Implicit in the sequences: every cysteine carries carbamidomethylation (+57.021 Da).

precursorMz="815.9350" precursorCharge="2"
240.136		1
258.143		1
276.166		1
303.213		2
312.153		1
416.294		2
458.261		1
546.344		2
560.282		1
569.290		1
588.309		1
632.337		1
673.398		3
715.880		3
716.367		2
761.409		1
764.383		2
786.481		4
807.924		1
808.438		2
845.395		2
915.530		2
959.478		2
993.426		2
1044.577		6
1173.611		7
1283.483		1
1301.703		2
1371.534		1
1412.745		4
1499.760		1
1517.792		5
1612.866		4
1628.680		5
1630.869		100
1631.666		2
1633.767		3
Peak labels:
y2 303.213
b3-H2O 312.153
y3 416.294
b4 458.261
b5-H2O 569.290
y5 673.398
y11²⁺ 715.880
y6 786.481
b7 845.395
y7 915.530
y8 1044.577
y9 1173.611
y10 1301.703
y11-H2O 1412.745
y12-H2O 1499.760
y12 1517.792
precursor 1630.869
Best match: LSEKEEEIQELKR [0.99]
Chemical formula: C69H119N19O26 | Theoretical neutral mass: 1629.8574 Da | Precursor error: -1.2 ppm | Share of listed intensity explained: 80% | Bond coverage: 10 of 12 | Taxon: Homo sapiens | Neutral mass: 1629.855 Da | Residues whose order the peaks leave open: Q9-E10, K12-R13

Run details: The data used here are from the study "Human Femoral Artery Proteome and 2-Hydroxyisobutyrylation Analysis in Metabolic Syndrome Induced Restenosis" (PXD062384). Species of origin: Homo sapiens. Protease: trypsin. The spectra were recorded on timsTOF Pro. The peak lists were processed by MaxQuant, which moves fragments of known charge to their 1+ m/z.